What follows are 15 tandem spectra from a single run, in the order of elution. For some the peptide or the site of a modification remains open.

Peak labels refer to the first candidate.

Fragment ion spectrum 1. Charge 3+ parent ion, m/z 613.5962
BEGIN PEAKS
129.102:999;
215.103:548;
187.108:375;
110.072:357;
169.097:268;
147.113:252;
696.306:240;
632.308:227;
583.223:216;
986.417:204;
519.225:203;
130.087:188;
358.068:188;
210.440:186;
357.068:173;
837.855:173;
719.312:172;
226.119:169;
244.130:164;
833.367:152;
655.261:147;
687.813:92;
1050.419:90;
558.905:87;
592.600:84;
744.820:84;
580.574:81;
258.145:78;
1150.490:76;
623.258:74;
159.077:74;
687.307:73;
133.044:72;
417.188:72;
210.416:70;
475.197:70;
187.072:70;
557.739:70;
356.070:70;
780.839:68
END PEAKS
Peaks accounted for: 110.072 is imm. H, 129.102 is y(1)-H2O, 130.087 is y(1)-NH3, 133.044 is imm. C(cam), 147.113 is y(1), 159.077 is internal DA-CO, 187.072 is internal DA, 187.108 is a(2), 215.103 is b(2), 244.130 is internal DK, 258.145 is a(3), 417.188 is y(6)(2+), 475.197 is internal ADKC(cam), 519.225 is y(4)-CH4SO, 583.223 is y(4), 632.308 is y(5)-CH4SO, 655.261 is y(10)(2+), 687.307 is y(11)-CH4SO(2+), 687.813 is y(11)-CH4SO(2+) M+1, 696.306 is y(5), 719.312 is y(11)(2+), 833.367 is y(6), 986.417 is y(8)-CH4SO, 1050.419 is y(8)
Candidate: VDADKC(cam)VGC(cam)HLC(cam)M(ox)EK via the M+1 peak, probability 99%
Elemental formula: C72H120N22O26S4

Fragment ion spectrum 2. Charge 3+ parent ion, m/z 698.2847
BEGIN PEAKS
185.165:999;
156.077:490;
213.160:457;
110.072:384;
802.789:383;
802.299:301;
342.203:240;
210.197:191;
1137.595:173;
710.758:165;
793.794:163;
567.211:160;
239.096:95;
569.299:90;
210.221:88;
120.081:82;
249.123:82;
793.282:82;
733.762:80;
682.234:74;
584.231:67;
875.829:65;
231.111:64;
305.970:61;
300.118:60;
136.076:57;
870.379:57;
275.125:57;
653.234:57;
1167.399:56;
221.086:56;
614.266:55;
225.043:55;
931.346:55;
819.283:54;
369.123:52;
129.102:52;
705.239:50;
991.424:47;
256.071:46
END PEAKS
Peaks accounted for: 110.072 is imm. H, 120.081 is imm. F, 156.077 is y(1), 185.165 is a(2), 213.160 is b(2), 275.125 is y(2)-H2O, 300.118 is internal PSD, 342.203 is b(3), 567.211 is y(5), 682.234 is y(6), 793.282 is y(14)-H2O(2+), 802.299 is y(14)(2+), 875.829 is y(15)(2+), 931.346 is y(16)-H2O(2+), 1167.399 is y(10)
Candidate: LVEFPSDHTC(cam)SHDGC(cam)GHH via the M+1 peak, probability 90%
Elemental formula: C86H122N28O30S2

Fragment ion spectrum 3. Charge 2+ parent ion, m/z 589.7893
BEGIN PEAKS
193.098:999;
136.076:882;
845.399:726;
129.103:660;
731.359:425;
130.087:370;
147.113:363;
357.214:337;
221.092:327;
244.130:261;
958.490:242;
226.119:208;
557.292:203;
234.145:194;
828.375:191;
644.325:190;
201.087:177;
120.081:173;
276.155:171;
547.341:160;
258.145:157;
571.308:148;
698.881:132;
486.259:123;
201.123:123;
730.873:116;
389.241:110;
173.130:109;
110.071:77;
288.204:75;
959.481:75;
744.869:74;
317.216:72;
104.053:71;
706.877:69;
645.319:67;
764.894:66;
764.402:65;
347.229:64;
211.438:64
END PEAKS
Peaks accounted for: 129.103 is y(1)-H2O, 130.087 is y(1)-NH3, 136.076 is imm. Y, 147.113 is y(1), 193.098 is a(2), 201.087 is internal AE, 221.092 is b(2), 226.119 is y(2)-H2O, 244.130 is y(2), 357.214 is y(3), 486.259 is y(4), 557.292 is y(5), 644.325 is y(6), 731.359 is y(7), 828.375 is y(8)-NH3, 845.399 is y(8), 958.490 is y(9)
Candidate: GYINSSAEID(-h2o)K, probability 90%
Elemental formula: C51H79N13O19
Error: +2.1 ppm

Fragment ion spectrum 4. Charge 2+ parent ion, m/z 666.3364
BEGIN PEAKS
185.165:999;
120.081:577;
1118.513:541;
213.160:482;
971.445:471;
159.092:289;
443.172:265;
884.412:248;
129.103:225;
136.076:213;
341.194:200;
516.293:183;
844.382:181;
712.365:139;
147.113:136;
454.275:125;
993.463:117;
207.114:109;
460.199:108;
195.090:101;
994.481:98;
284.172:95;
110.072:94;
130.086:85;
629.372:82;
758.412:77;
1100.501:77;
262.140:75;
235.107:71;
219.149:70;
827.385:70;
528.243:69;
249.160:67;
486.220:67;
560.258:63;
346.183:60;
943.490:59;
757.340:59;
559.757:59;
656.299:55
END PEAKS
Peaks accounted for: 110.072 is imm. H, 120.081 is imm. F, 129.103 is y(1)-H2O, 130.086 is y(1)-NH3, 147.113 is y(1), 185.165 is a(2), 195.090 is internal GH, 207.114 is internal FS-CO, 213.160 is b(2), 235.107 is internal FS, 284.172 is y(2), 341.194 is y(3), 454.275 is y(4), 486.220 is y(9)(2+), 559.757 is y(10)(2+), 560.258 is y(10)(2+) M+1, 712.365 is y(6), 827.385 is y(7), 884.412 is y(8), 971.445 is y(9), 1100.501 is y(10)-H2O, 1118.513 is y(10)
Candidate: IVFSGDEEIGHK via the M+1 peak, probability 99%
Elemental formula: C59H91N15O20

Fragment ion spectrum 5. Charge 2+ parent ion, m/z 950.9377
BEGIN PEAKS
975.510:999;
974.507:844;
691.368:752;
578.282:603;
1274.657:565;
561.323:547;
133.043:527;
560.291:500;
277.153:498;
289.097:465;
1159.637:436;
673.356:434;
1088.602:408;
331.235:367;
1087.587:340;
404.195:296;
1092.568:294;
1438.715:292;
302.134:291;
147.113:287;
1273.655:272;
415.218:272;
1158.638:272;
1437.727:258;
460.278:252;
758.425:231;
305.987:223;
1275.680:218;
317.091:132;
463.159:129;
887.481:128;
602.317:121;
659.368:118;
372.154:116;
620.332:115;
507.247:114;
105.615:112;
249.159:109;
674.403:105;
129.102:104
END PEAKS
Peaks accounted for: 129.102 is y(1)-H2O, 133.043 is imm. C(cam), 147.113 is y(1), 317.091 is b(3)-H2O, 404.195 is y(3), 415.218 is internal SEVV, 463.159 is b(4), 560.291 is y(4), 659.368 is y(5), 758.425 is y(6), 887.481 is y(7), 974.507 is y(8), 975.510 is y(8) M+1, 1087.587 is y(9), 1158.638 is y(10), 1159.637 is y(10) M+1, 1273.655 is y(11), 1274.657 is y(11) M+1
Candidate: SSC(cam)QYDAISEVVRPC(cam)K via the M+2 peak, probability 90%
Elemental formula: C78H127N23O28S2

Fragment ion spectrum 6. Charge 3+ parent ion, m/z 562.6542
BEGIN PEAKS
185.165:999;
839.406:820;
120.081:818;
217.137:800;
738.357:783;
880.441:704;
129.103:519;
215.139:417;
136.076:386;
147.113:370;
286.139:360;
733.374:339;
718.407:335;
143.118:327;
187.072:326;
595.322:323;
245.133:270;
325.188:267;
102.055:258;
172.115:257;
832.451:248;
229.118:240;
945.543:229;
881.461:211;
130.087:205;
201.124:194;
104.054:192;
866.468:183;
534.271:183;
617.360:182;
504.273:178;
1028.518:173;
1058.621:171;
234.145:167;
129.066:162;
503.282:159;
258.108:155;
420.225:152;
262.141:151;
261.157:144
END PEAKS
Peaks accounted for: 102.055 is imm. E, 129.103 is y(1)-H2O, 130.087 is y(1)-NH3, 147.113 is y(1), 185.165 is a(2), 245.133 is y(4)(2+), 261.157 is y(2), 286.139 is internal GEV, 617.360 is y(5), 718.407 is y(6), 832.451 is y(7), 945.543 is y(8), 1058.621 is y(9)
Candidate: VIGEVELINTKDINK via the M+1 peak, probability 99%
Elemental formula: C74H129N19O25

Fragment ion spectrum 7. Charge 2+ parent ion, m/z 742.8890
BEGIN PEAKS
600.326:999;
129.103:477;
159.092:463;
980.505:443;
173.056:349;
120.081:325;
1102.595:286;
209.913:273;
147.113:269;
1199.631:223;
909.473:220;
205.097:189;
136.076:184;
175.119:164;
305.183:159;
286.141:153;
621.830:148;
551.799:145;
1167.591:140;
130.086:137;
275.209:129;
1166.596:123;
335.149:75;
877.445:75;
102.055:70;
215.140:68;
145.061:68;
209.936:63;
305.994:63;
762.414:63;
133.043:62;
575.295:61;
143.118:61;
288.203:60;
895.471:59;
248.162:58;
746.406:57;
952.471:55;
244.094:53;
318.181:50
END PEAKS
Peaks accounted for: 102.055 is imm. E, 120.081 is imm. F, 129.103 is y(1)-H2O, 130.086 is y(1)-NH3, 136.076 is imm. Y, 147.113 is y(1), 159.092 is imm. W, 205.097 is b(2), 244.094 is internal EN, 275.209 is y(2), 318.181 is b(3), 575.295 is b(5), 746.406 is y(6), 909.473 is y(7), 980.505 is y(8), 1166.596 is y(9), 1167.591 is y(9) M+1
Candidate: FGLWAYENEVKK via the M+1 peak, probability 90%
Elemental formula: C71H102N16O19

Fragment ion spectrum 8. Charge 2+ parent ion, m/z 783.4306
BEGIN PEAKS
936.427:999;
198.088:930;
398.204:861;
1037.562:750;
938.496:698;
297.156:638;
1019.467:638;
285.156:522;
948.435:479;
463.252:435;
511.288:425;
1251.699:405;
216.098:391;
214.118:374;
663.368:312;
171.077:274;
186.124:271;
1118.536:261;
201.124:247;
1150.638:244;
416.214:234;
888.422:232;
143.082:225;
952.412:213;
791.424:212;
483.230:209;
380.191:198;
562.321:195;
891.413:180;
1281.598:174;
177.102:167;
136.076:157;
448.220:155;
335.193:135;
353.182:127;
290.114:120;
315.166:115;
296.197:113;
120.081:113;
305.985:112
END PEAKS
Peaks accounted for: 120.081 is imm. F, 198.088 is b(2)-H2O, 201.124 is internal TV, 216.098 is b(2), 297.156 is b(3)-H2O, 315.166 is b(3), 335.193 is y(3), 398.204 is b(4)-H2O, 416.214 is b(4), 463.252 is y(5), 511.288 is b(5)-H2O, 562.321 is y(6), 663.368 is y(7), 791.424 is y(8), 938.496 is y(9), 1037.562 is y(10), 1150.638 is y(11), 1251.699 is y(12)
Candidate: (cam)-GTVTIVFQTVGASTK, probability 70%

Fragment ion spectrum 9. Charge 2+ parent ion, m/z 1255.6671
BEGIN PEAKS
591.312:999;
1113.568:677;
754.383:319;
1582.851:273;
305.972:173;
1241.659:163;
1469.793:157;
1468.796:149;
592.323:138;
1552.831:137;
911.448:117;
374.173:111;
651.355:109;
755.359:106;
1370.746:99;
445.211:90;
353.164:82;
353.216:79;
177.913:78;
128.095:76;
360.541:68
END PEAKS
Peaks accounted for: 374.173 is internal PFE, 445.211 is internal PFEA, 591.312 is y(5), 754.383 is y(6), 755.359 is b(7)-NH3, 911.448 is b(9)-NH3, 1113.568 is y(9), 1241.659 is y(10), 1468.796 is y(12), 1469.793 is y(12) M+1
Candidate: ILTNSNEGVIVQKPVYYPFEAK via the M+1 peak, probability 35%; alternatively ILTNSN(deam)EGVIVQKPVYYPFEAK, probability 10%; alternatively ILTNSNEGVIVQ(deam)KPVYYPFEAK, probability 5%; alternatively ILTN(deam)SNEGVIVQKPVYYPFEAK, probability 5%
The 1 Da shift has two readings: isotope or deamidation.

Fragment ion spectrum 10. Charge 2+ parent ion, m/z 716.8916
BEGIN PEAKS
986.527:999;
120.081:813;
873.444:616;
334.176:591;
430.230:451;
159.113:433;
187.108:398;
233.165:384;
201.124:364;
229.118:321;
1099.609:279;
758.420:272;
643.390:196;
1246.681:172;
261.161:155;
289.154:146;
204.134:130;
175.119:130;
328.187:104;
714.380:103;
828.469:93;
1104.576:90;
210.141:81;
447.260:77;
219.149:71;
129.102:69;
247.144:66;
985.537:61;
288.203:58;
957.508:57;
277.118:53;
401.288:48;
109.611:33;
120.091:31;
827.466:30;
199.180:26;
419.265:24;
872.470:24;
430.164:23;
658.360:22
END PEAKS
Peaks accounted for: 120.081 is imm. F, 159.113 is a(2), 175.119 is y(1), 187.108 is b(2), 201.124 is internal ID-CO, 219.149 is internal VF-CO, 229.118 is internal ID, 233.165 is internal FI-CO, 247.144 is internal VF, 261.161 is internal FI, 288.203 is y(2), 334.176 is b(3), 401.288 is y(3), 419.265 is a(4), 447.260 is b(4), 643.390 is y(5), 758.420 is y(6), 873.444 is y(7), 986.527 is y(8), 1099.609 is y(9), 1246.681 is y(10)
Candidate: SVFIIDN(deam)NQILR, probability 98%
Elemental formula: C64H105N17O20
Error: -2.5 ppm

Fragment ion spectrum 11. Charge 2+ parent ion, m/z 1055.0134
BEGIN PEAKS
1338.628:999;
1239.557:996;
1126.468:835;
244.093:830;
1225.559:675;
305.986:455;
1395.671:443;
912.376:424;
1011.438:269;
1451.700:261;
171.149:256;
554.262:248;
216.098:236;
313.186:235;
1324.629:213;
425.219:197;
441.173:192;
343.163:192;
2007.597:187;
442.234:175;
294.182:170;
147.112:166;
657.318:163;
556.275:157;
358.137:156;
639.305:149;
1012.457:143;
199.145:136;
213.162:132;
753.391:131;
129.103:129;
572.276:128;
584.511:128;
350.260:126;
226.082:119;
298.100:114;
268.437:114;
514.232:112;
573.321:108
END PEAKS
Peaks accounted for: 129.103 is y(1)-H2O, 147.112 is y(1), 171.149 is a(2), 199.145 is b(2), 216.098 is internal NT, 226.082 is internal NE-H2O, 244.093 is internal NE, 294.182 is y(2), 313.186 is b(3), 343.163 is internal VNE, 358.137 is internal NEN, 425.219 is y(3), 442.234 is b(4), 554.262 is y(4), 556.275 is b(5), 639.305 is b(6)-H2O, 657.318 is b(6), 912.376 is y(7), 1011.438 is y(8), 1126.468 is y(9), 1239.557 is y(10), 1338.628 is y(11), 1451.700 is y(12)
Candidate: VVNENTIVLDVNDEEMFK via the M+1 peak, probability 99%
Elemental formula: C91H146N22O33S

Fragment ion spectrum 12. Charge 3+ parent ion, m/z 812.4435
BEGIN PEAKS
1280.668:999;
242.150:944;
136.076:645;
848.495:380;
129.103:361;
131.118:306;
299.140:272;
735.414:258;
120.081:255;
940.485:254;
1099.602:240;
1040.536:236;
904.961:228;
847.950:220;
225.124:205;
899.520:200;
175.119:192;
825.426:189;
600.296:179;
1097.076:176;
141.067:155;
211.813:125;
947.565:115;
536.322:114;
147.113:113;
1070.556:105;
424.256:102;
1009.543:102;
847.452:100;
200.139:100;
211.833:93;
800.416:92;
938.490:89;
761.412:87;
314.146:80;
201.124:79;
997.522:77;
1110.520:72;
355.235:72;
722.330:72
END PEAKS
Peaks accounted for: 120.081 is imm. F, 175.119 is y(1), 201.124 is internal IS, 225.124 is b(2)-NH3, 242.150 is b(2), 355.235 is b(3), 424.256 is b(4)-H2O, 536.322 is y(4), 847.452 is y(14)(2+), 847.950 is y(14)(2+) M+1, 904.961 is y(15)(2+), 940.485 is y(16)(2+), 997.522 is b(18)-H2O(2+), 1040.536 is y(18)(2+), 1097.076 is y(19)(2+), 1280.668 is y(10)
Candidate: LQISIAN(deam)GDKIPFKQEDITFR via the M+1 peak, probability 90%
Elemental formula: C110H176N28O34

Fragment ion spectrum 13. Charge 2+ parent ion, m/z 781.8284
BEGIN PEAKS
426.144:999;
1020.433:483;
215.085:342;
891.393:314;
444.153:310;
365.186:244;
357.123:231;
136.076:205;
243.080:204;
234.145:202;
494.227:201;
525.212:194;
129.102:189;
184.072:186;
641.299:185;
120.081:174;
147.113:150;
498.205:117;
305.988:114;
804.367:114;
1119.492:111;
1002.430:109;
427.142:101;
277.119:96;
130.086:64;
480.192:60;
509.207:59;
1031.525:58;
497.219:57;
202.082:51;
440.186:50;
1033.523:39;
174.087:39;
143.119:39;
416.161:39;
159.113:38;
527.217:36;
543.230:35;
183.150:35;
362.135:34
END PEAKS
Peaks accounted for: 120.081 is imm. F, 129.102 is y(1)-H2O, 130.086 is y(1)-NH3, 136.076 is imm. Y, 147.113 is y(1), 174.087 is internal NS-CO, 184.072 is internal NS-H2O, 202.082 is internal NS, 215.085 is a(2), 234.145 is y(2), 243.080 is b(2), 277.119 is internal FE, 357.123 is b(3), 365.186 is y(3), 416.161 is a(4), 426.144 is b(4)-H2O, 444.153 is b(4), 494.227 is y(4), 525.212 is b(5)-H2O, 527.217 is internal ESYF, 543.230 is b(5), 641.299 is y(5), 804.367 is y(6), 891.393 is y(7), 1002.430 is y(8)-H2O, 1020.433 is y(8), 1119.492 is y(9)
Candidate: C(pyrocam)VNSVESYFEMSK, probability 75%

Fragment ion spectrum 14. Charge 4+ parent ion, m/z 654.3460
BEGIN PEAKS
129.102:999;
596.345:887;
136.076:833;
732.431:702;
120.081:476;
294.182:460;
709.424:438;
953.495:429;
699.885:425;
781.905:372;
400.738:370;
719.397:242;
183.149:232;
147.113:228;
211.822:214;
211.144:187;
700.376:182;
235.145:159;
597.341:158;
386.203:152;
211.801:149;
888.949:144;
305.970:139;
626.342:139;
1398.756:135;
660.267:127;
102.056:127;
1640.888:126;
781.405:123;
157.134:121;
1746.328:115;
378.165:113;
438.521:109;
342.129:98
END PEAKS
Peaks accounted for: 102.056 is imm. E, 120.081 is imm. F, 129.102 is y(1)-H2O, 136.076 is imm. Y, 147.113 is y(1), 183.149 is internal PI-CO, 211.144 is internal PI, 294.182 is y(2), 378.165 is internal DVY, 386.203 is b(4), 596.345 is b(6), 626.342 is y(10)(2+), 699.885 is y(11)(2+), 709.424 is b(7), 732.431 is y(6), 781.405 is y(12)(2+), 781.905 is y(12)(2+) M+1, 953.495 is b(9), 1398.756 is y(11)
Candidate: AGEKPIIEDVYFNNYKPIEVFK via the M+1 peak, probability 90%
Elemental formula: C124H185N27O35

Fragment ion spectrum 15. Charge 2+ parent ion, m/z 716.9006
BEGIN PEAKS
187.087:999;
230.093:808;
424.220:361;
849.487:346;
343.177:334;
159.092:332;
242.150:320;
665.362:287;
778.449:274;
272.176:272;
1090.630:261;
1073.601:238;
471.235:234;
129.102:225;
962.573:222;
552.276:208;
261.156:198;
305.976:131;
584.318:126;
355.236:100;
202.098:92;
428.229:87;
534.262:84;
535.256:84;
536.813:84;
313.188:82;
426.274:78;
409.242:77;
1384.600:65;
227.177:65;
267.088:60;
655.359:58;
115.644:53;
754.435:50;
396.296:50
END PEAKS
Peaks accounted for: 129.102 is y(1)-H2O, 159.092 is imm. W, 202.098 is a(1), 227.177 is internal LI, 230.093 is b(1), 242.150 is internal IQ, 261.156 is y(2), 313.188 is internal QLA, 343.177 is b(2), 355.236 is internal IQL, 424.220 is y(3), 426.274 is internal IQLA, 471.235 is b(3), 535.256 is y(4)-NH3, 552.276 is y(4), 584.318 is b(4), 655.359 is b(5), 665.362 is y(5), 778.449 is y(6), 849.487 is y(7), 962.573 is y(8), 1073.601 is y(9)-NH3, 1090.630 is y(9)
Candidate: (carb)-WIQLALIQYNK, probability 90%
Elemental formula: C68H105N17O17
Error: -0.5 ppm

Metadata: Organism of origin: Clostridioides difficile 630. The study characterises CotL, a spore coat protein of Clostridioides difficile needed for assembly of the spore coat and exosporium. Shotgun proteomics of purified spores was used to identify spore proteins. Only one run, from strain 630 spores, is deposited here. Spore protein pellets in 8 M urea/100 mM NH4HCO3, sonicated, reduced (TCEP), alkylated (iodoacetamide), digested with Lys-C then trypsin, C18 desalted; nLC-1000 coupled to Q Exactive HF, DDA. Experimental condition: strain: 630; material: spores; extract: total spore proteins, urea 8 M. Proteolysis was carried out with trypsin. For these measurements the instrument was Q Exactive HF and fragmentation was done by HCD.